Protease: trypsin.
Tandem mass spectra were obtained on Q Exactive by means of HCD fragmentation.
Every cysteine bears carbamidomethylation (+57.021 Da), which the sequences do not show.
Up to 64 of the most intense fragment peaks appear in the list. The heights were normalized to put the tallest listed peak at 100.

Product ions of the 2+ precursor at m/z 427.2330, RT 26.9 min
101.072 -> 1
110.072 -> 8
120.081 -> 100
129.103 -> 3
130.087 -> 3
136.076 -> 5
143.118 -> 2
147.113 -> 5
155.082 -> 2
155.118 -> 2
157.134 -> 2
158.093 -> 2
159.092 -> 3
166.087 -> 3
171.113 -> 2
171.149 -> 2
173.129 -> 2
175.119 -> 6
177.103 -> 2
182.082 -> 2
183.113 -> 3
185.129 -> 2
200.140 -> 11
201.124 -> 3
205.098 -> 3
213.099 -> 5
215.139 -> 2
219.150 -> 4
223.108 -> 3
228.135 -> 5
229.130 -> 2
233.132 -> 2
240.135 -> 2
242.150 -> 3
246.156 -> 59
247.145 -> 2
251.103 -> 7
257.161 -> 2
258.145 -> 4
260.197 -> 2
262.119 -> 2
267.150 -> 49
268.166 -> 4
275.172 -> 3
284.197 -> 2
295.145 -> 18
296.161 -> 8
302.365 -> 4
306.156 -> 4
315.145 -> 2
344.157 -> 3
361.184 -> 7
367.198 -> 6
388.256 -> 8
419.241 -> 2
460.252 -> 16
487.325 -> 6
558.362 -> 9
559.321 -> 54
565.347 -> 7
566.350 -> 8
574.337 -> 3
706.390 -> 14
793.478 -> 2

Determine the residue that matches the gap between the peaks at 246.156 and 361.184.
Subtraction gives 115.028, which matches the residue mass of aspartate (D) (115.027).

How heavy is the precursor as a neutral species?
The m/z less the proton mass (1.00728), all multiplied by 2, is 852.451 Da.

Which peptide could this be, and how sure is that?
FFVVDAR
Conf.: 99%

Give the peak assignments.
175.119 -> y1 +R, 246.156 -> y2 +A, 361.184 -> y3 +D, 460.252 -> y4 +V, 559.321 -> y5 +V, 706.390 -> y6 +F, 295.145 -> b2 +FF, 158.093 -> y1-NH3, 229.130 -> y2-NH3, 344.157 -> y3-NH3, 267.150 -> a2, 219.150 -> int FV-CO, 247.145 -> int FV, 120.081 -> imm F